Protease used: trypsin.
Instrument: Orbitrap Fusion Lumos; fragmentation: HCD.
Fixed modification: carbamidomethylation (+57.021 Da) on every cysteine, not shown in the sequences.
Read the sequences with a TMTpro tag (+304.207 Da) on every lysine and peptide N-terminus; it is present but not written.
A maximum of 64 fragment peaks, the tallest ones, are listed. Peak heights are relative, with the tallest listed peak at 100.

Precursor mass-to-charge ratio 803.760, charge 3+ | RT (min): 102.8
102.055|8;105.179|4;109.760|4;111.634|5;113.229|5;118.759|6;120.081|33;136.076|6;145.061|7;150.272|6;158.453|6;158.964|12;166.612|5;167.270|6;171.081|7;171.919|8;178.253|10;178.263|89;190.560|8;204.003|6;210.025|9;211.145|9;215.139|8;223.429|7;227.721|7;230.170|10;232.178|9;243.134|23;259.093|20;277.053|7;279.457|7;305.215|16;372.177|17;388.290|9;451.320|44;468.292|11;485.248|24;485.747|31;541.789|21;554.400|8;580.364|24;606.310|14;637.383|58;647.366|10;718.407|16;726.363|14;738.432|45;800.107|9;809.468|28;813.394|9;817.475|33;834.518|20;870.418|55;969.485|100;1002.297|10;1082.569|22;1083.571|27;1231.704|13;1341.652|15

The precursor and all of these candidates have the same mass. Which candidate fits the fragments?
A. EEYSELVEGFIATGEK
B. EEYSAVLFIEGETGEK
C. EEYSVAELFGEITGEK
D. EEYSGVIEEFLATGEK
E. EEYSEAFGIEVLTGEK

EEYSGVIEEFLATGEK, candidate D. Compare the matched b and y ions: 7 for A, 6 for B, 6 for C, 10 for D and 6 for E.

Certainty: near certain
Peaks accounted for:
969.485 b6
637.383 y3
870.418 b5
738.432 y4
451.320 y1
120.081 F immonium
809.468 y5
1083.571 b7 13C
580.364 y2
243.134 internal-IE
1082.569 b7
259.093 internal-EE
372.177 internal-IEE
305.215 intact tag
726.363 b3
813.394 b4
215.139 internal-IE-CO
102.055 E immonium
145.061 internal-SG
136.076 Y immonium
Likely co-fragmented peptide: VEGGAVPLESSVLVTIEPAGTAPGVIPPVR/4 at m/z 804.71, with y4 468.292, b4 647.366, b5 718.407, b6 817.475, y8 834.518